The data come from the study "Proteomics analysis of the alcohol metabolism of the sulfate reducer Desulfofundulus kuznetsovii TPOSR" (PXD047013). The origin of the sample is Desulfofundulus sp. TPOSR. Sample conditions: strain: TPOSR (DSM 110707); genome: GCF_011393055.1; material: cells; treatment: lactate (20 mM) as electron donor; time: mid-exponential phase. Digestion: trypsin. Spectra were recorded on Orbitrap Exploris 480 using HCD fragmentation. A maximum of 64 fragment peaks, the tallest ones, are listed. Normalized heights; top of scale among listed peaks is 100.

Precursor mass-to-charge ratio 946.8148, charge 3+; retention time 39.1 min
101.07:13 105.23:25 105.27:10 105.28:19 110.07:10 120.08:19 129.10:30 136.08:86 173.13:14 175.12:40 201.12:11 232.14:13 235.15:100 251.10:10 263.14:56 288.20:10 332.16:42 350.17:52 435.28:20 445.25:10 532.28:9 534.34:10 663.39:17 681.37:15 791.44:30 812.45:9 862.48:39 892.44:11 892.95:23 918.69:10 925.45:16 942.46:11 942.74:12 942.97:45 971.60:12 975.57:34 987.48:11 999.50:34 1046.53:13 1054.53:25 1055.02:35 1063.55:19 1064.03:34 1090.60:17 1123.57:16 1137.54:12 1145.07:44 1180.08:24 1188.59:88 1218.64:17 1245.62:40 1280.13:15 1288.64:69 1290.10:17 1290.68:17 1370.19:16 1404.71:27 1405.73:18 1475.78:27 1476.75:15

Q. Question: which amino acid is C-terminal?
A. Arginine, i.e. R.

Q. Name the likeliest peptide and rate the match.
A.
#1 VYSLSYQLTGNHADAQDLAQEVFIR (99%)

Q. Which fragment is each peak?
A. 101.07: immonium Q; 110.07: immonium H; 120.08: immonium F; 136.08: immonium Y; 173.13: internal-SL-28; 175.12: y1; 201.12: internal-SL; 235.15: a2; 251.10: internal-YS; 263.14: b2; 288.20: y2; 332.16: b3-18; 350.17: b3; 435.28: y3; 445.25: b4-18; 532.28: b5-18; 534.34: y4; 663.39: y5; 791.44: y6; 862.48: y7; 892.44: y16^2+; 892.95: y16^2+ isotope; 942.97: y17^2+; 975.57: y8; 999.50: y18^2+; 1054.53: y19-18^2+; 1055.02: y19-17^2+; 1063.55: y19^2+; 1090.60: y9; 1145.07: y20^2+; 1180.08: y21-17^2+; 1188.59: y21^2+; 1218.64: y10; 1280.13: y23-17^2+; 1288.64: y23^2+; 1370.19: y24^2+; 1404.71: y12; 1475.78: y13

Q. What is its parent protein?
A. RNA polymerase sigma factor (SAMN02745219_02080, A0A1M6HQI1, Desulfofundulus thermosubterraneus), residues 30 to 54.

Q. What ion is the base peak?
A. The signal at m/z 235.15 is annotated a2: the first 2 residues (VY), charge 1+, minus CO.

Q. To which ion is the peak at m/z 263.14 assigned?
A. The ion at m/z 263.14 is b2, corresponding to the first 2 residues (VY), charge 1+.